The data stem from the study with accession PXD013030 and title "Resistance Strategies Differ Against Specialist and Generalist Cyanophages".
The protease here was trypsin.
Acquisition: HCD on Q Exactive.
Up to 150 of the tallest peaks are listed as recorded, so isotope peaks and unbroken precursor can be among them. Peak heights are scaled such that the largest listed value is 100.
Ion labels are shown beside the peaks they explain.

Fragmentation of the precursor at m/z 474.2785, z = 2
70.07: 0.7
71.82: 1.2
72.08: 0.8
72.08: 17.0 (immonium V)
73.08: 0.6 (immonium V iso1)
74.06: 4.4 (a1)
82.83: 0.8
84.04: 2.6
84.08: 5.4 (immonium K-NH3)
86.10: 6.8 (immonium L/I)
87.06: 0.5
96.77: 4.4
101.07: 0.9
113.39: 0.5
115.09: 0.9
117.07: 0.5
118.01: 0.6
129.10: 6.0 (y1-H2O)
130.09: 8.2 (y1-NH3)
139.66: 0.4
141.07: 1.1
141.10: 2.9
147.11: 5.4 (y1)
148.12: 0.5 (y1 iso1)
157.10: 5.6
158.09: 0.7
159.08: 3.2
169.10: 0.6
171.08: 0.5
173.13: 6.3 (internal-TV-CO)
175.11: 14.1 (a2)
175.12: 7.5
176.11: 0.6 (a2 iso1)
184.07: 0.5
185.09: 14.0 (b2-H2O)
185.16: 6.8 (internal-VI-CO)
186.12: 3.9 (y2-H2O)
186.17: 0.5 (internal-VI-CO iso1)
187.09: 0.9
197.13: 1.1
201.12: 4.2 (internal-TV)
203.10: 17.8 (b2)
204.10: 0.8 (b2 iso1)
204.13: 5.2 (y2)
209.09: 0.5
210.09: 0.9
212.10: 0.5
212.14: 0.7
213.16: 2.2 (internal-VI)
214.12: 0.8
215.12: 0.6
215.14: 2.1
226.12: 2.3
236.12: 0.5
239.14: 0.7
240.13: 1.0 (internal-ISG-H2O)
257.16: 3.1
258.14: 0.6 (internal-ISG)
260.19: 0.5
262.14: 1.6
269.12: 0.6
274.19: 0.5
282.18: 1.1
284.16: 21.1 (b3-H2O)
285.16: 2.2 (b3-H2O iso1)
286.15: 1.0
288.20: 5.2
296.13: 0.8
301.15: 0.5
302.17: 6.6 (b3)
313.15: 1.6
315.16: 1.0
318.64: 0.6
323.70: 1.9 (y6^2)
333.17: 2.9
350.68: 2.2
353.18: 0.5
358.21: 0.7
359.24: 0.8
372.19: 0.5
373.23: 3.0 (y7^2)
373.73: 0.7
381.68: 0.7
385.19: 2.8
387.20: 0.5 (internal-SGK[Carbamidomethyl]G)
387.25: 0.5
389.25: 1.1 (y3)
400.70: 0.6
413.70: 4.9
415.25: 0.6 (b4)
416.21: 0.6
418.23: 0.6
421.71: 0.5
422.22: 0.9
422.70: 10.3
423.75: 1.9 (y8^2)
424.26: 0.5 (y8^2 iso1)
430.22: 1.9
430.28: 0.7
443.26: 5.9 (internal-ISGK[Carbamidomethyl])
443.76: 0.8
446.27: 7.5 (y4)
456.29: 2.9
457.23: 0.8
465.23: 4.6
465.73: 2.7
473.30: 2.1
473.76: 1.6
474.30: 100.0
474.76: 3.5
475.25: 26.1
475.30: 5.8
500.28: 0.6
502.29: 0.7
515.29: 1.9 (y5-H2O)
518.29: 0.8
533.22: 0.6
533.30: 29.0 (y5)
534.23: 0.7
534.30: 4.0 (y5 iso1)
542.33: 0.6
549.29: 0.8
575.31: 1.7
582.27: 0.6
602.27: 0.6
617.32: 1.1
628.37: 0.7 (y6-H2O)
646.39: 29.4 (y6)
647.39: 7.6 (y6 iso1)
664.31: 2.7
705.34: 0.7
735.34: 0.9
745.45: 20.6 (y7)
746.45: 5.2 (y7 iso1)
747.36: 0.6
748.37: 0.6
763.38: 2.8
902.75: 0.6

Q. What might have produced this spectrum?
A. TTVISGK[Carbamidomethyl]GK
Estimated probability: 0.90
Other possibilities: none close

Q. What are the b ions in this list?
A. b2, b3 and b4.

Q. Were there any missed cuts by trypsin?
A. None were missed.